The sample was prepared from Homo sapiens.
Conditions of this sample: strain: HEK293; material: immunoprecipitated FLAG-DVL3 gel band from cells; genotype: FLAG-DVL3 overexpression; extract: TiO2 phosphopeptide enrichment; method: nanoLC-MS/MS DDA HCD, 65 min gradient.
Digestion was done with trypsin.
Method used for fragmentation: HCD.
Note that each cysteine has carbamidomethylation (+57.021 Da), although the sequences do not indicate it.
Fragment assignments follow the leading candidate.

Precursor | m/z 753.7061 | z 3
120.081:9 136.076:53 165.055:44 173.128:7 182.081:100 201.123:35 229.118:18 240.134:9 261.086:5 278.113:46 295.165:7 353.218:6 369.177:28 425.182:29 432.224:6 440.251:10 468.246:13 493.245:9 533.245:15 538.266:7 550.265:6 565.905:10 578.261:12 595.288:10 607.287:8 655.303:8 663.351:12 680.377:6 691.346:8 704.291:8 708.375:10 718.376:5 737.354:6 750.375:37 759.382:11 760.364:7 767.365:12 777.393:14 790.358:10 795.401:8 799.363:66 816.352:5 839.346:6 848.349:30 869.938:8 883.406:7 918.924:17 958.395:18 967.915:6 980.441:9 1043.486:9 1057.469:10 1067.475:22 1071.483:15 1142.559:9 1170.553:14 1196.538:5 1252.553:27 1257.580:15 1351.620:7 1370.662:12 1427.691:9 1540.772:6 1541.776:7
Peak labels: 120.081 Imm-F, 136.076 Imm-Y, 173.128 internal-IS-CO, 182.081 y1+, 201.123 internal-IS, 261.086 b2-NH3+, 278.113 b2+, 295.165 y2+, 425.182 b3+, 432.224 internal-NFLG, 538.266 b4+, 578.261 b5-NH3+, 595.288 b5+, 680.377 a6+, 691.346 b6-NH3+, 708.375 b6+, 737.354 y7+, 767.365 y15-H2O++, 777.393 b7-H2O+, 795.401 b7+, 980.441 y9+, 1067.475 y10+, 1252.553 y12+, 1351.620 y13+
Candidate: YNFLGISIVGQSNERGDGGIY
Posterior probability: 99%
Modifications: none
Theoretical neutral mass: 2258.0968 Da
Precursor error: -0.1 ppm
Matched intensity: 45%
Bonds covered: 13 of 20
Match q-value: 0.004
Precursor neutral mass: 2258.096 Da
Stretches of unproven order: Y1-N2, G10-Q11, N13-E14, R15-G19